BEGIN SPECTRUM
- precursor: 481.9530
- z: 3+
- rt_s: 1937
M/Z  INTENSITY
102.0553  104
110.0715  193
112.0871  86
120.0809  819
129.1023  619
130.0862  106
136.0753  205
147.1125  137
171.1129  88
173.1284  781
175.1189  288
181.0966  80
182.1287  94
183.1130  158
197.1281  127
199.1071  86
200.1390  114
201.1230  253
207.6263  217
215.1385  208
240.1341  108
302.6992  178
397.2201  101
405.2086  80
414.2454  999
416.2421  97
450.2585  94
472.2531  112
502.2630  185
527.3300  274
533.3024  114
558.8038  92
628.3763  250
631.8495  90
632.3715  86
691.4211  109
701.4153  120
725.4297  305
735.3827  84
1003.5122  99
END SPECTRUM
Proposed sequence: RKTVFSPTLPAAR 90%
Molecular formula: C65H110N20O17; Precursor mass error: +1.0 ppm; Matched intensity: 65%; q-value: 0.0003; From protein: Zinc finger CCCH-type antiviral protein 1 (ZC3HAV1, Q7Z2W4); Species: Homo sapiens; Precursor neutral mass: 1442.837 Da; Order not shown by the fragments: R1-S6, P10-A12
Marked peaks:
- y4, 414.2454
- immonium F, 120.0809
- internal TV-CO, 173.1284
- y7, 725.4297
- y1, 175.1189
- y5, 527.3300
- internal TV, 201.1230
- y6, 628.3763
- y4^2, 207.6263
- internal TL, 215.1385
- internal TV-H2O, 183.1130
- internal TL-H2O, 197.1281
- b6-H2O, 701.4153
- internal PAA, 240.1341
- y4-NH3, 397.2201
- b8-H2O^2, 450.2585
- internal PT-CO, 171.1129
- internal PT, 199.1071
- immonium R-NH3, 112.0871
- internal PT-H2O, 181.0966

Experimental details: The specimen is from Homo sapiens. Proteins were proteolysed with trypsin. The mass spectrometer used was Orbitrap Exploris 240, with HCD as the fragmentation method.